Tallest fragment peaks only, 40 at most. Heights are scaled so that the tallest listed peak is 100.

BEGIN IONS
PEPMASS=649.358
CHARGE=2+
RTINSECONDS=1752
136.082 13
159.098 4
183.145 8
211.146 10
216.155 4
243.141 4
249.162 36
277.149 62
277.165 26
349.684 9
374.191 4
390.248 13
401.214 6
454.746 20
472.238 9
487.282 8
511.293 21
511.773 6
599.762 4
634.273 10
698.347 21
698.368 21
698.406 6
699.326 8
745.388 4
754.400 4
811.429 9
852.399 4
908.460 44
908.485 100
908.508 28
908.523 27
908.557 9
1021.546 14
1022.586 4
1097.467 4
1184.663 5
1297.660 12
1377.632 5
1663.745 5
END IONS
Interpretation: IYIPLPEAPER
Probability: 99%
PTMs: none
Formula: C61H96N14O17
Theoretical neutral mass: 1296.7078 Da
Explained intensity: 56%
Identified fragments: y8 (908.485); b2 (277.149); a2 (249.162); y9²⁺ (511.293); y6 (698.347); y8²⁺ (454.746); y9 (1021.546); b3 (390.248); IP internal (211.146); y6²⁺ (349.684); y4 (472.238); y7 (811.429); b4 (487.282); y3 (401.214); y10 (1184.663)

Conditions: The sample material stems from Opisthorchis viverrini. The study characterises the proteome of purified 120k extracellular vesicles secreted by adult Opisthorchis viverrini liver flukes. The vesicles were split by sequential extraction into surface peptides released by trypsin shaving, intravesicular cargo proteins and membrane proteins. Cargo and membrane proteins were each run on a gel and cut into five slices. Recorded for this sample: material: 120k extracellular vesicles from adult worm excretory/secretory products; medium: RPMI 1640 with 1% glucose; extract: intravesicular cargo proteins (sonication release); fraction: gel slice 2. The proteins had been digested by trypsin. Which instrument? TripleTOF 6600.